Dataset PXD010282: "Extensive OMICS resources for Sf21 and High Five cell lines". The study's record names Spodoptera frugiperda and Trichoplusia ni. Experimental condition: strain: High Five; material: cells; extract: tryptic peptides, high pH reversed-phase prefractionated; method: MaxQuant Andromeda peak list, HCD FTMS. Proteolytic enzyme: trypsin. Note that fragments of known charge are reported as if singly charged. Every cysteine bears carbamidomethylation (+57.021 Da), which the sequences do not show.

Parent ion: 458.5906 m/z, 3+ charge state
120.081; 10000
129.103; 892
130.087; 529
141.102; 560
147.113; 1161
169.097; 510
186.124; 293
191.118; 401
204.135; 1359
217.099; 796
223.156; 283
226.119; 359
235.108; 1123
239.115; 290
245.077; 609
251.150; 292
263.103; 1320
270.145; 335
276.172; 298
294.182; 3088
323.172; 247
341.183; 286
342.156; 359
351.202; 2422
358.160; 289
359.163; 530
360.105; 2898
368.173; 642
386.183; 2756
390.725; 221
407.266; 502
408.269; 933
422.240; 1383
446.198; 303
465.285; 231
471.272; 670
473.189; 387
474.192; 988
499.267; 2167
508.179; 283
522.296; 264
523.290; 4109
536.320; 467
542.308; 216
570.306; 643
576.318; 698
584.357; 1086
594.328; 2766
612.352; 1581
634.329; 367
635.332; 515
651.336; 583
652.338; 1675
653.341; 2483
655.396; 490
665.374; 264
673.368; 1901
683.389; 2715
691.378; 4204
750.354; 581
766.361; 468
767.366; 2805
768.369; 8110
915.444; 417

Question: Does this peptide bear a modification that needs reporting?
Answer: No, nothing to report.

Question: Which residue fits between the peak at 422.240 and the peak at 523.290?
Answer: The gap amounts to 101.050; the matching residue is threonine (T) at residue mass 101.048.

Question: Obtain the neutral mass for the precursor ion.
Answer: Evaluating 3 × (m/z − 1.00728) gives 1372.750 Da.

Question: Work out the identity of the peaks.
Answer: y1 at 147.113, y2 at 204.135, y3 at 351.202, y4 at 422.240, y5 at 523.290, y6 at 594.328, y7 at 691.378, b3 at 386.183, b4 at 499.267, b5 at 612.352, b6 at 683.389, b7^2 at 390.725, y1-18 at 129.103, y1-17 at 130.087, y2-18 at 186.124, y6-18 at 576.318, y7-18 at 673.368, b3-18 at 368.173, b6-18 at 665.374, a4 at 471.272, a5 at 584.357, a6 at 655.396, internal AP-28 at 141.102, internal AP at 169.097, internal HI-28 at 223.156, internal TH at 239.115, internal HI at 251.150, internal PAT at 270.145, internal APAT at 341.183, internal THIL at 465.285, F immonium at 120.081

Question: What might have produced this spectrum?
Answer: FTHILAPATAFGK
Assignment confidence: 0.99

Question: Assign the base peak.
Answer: m/z 120.081 = F immonium; the immonium ion of phenylalanine.